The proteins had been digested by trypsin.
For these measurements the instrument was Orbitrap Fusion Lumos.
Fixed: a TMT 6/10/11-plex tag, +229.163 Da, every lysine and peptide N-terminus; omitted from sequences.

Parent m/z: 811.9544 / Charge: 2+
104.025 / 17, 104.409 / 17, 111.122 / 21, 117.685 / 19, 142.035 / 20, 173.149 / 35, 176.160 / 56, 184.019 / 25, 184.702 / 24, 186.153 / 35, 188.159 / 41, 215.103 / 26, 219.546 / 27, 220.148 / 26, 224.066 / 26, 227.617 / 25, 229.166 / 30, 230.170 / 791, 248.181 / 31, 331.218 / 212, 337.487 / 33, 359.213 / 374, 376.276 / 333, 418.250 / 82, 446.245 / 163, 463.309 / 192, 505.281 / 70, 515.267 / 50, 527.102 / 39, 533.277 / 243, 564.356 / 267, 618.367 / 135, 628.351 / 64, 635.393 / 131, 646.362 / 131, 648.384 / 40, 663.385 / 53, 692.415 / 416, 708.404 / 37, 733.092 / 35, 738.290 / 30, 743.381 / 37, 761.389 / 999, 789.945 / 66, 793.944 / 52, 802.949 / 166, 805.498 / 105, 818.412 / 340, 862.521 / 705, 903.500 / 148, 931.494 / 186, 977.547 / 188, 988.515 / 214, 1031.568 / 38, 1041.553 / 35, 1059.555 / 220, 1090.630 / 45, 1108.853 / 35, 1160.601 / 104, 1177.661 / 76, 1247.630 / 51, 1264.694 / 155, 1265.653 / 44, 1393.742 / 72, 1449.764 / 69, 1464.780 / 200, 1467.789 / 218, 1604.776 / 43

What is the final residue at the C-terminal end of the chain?
Lysine (K).

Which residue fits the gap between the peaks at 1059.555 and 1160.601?
The spacing of 101.046 matches threonine (T), whose residue mass is 101.048.

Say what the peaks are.
376.276 y1+ +K, 463.309 y2+ +S, 564.356 y3+ +T, 635.393 y4+ +A, 692.415 y5+ +G, 805.498 y6+ +L, 862.521 y7+ +G, 977.547 y8+ +D, 1090.630 y9+ +L, 1177.661 y10+ +S, 1264.694 y11+ +S, 359.213 b1+ +E, 446.245 b2+ +S, 533.277 b3+ +S, 646.362 b4+ +L, 761.389 b5+ +D, 818.412 b6+ +G, 931.494 b7+ +L, 988.515 b8+ +G, 1059.555 b9+ +A, 1160.601 b10+ +T, 1247.630 b11+ +S, 618.367 y4-NH3+, 515.267 b3-H2O+, 628.351 b4-H2O+, 743.381 b5-H2O+, 331.218 a1+, 418.250 a2+, 505.281 a3+, 903.500 a7+, 802.949 precursor-H2O++, 230.170 intact tag

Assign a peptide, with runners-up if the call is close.
ESSLDGLGATSK [99%]

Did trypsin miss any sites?
No missed cleavages.